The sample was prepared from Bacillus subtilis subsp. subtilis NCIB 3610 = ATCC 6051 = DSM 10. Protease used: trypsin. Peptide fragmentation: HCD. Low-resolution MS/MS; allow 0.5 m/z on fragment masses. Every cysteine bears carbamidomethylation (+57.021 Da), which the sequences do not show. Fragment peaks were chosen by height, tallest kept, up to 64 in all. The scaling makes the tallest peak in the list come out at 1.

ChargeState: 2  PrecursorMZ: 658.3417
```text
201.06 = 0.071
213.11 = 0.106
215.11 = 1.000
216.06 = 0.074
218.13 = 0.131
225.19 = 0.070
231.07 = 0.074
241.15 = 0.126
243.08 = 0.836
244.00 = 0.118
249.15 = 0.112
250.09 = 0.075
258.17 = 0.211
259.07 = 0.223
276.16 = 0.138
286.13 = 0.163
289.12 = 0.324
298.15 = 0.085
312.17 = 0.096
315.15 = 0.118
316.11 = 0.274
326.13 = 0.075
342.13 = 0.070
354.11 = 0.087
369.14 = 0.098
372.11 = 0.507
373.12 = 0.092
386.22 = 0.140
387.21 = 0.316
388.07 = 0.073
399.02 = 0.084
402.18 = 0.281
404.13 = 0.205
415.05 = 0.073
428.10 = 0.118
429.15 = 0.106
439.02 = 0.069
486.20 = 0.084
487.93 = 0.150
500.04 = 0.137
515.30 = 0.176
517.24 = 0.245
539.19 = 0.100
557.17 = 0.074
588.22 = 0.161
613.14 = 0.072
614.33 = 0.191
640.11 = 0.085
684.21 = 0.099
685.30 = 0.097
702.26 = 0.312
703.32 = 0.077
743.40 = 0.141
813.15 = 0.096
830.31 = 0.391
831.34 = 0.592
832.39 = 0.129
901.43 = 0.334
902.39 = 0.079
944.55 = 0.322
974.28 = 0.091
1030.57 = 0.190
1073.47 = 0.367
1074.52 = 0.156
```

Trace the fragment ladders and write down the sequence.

A neutral mass of 1314.669 Da follows from the precursor at m/z 658.3417 with charge 2+.

y series, reading in from the C-terminus, initial value water plus a proton (19.018):
y2 276.16: +257.14 = a gap that could be A + W, or C(+57.02) + P, or E + K/Q, or R + T
y3 404.13: +127.97 = K/Q
y4 517.24: +113.11 = L/I
y5 588.22: +70.98 = A
y6 702.26: +114.04 = N
y7 831.34: +129.08 = E
y8 944.55: +113.21 = L/I
y9 1073.47: +128.92 = E
From the end of the y ladder to the whole peptide (MH+): 242.21 = a gap that could be E + L/I, or K/Q + N

b-ion ladder, read starting at the N-terminus, from a single proton (1.007):
b2 243.08: +242.07 = a gap that could be E + L/I, or K/Q + N
b3 372.11: +129.03 = E
b5 614.33: +242.22 = a gap that could be E + L/I, or K/Q + N

From these steps alone: <gap 242.07>ELENAL(K/Q)<gap 257.14>. Mass does not tell L from I, so L stands for either.

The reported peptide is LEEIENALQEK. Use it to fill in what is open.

The gap of 242.07 is LE, calculated 242.127.
The gap of 257.14 is EK, calculated 257.138.
The whole peptide comes to 1314.667 Da, against 1314.669 measured.

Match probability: 0.99
Marked peaks: 215.11 (a2), 225.19 (b2-H2O), 243.08 (b2), 259.07 (y2-NH3), 276.16 (y2), 354.11 (b3-H2O), 372.11 (b3), 373.12 (b3 iso1), 404.13 (y3), 517.24 (y4), 588.22 (y5), 614.33 (b5), 702.26 (y6), 703.32 (y6 iso1), 831.34 (y7), 832.39 (y7 iso1), 944.55 (y8), 1073.47 (y9), 1074.52 (y9 iso1)